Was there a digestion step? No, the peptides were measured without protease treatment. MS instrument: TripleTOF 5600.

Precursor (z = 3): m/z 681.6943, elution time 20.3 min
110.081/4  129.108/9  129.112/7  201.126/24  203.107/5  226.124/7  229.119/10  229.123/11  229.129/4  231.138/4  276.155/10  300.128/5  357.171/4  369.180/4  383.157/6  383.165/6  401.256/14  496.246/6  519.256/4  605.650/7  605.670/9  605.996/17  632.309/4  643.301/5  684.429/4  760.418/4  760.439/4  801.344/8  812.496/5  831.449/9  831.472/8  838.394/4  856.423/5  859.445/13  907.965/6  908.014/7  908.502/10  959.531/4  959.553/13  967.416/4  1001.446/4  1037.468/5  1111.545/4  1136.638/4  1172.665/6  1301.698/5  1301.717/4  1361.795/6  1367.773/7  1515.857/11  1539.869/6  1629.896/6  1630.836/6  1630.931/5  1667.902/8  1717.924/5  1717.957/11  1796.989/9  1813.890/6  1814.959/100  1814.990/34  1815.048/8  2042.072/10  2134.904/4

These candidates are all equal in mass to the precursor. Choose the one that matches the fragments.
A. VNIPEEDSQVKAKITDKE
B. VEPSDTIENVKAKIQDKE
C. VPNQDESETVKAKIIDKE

The answer is B. Ion types: b and y; matched: 2 for A, 15 for B and 1 for C.

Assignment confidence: 99%
Peak assignments: 276.155 (y_2+); 519.256 (y_4+); 632.309 (y_5+); 760.418 (y_6+); 831.449 (y_7+); 959.553 (y_8+); 1172.665 (y_10+); 1301.698 (y_11+); 1515.857 (y_13+); 1630.836 (y_14+); 1717.924 (y_15+); 859.445 (y_15++); 1814.959 (y_16+); 907.965 (y_16++); 605.650 (y_16+++); 229.119 (b_2+); 1796.989 (y_16-H2O+); 967.416 (b_9-H2O+); 201.126 (a_2+); 357.171 (int. IEN); 643.301 (int. PSDTIE)